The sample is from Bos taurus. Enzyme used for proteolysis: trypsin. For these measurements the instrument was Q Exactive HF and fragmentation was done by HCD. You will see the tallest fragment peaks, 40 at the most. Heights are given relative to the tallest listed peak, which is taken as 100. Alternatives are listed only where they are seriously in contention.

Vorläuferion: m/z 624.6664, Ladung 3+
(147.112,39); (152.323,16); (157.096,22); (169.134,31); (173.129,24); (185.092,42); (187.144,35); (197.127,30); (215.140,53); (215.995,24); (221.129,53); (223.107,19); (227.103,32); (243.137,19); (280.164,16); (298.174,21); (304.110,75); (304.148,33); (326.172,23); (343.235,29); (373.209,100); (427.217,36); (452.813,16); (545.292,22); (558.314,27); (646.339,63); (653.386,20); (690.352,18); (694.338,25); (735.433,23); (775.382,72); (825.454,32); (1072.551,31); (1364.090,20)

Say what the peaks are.
147.112 → y1
373.209 → y3
545.292 → y5
646.339 → y6
775.382 → y7
1072.551 → y10
215.140 → b2
558.314 → b5
197.127 → b2-H2O
653.386 → b6-H2O
187.144 → a2
157.096 → internal PS-CO
185.092 → internal PS
227.103 → internal EP
280.164 → internal PSI-H2O
298.174 → internal PSI
427.217 → internal IEPS

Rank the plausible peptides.
ITLTEIEPSIETATPEK [0.99]

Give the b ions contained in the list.
b2 and b5.

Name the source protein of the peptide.
Reticulon (RTN1, E1BP30), residues 283 to 299.

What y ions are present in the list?
y1, y3, y5, y6, y7 and y10.

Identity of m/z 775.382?
m/z 775.382 is labelled y7, which refers to the last 7 residues (ETATPEK), charge 1+.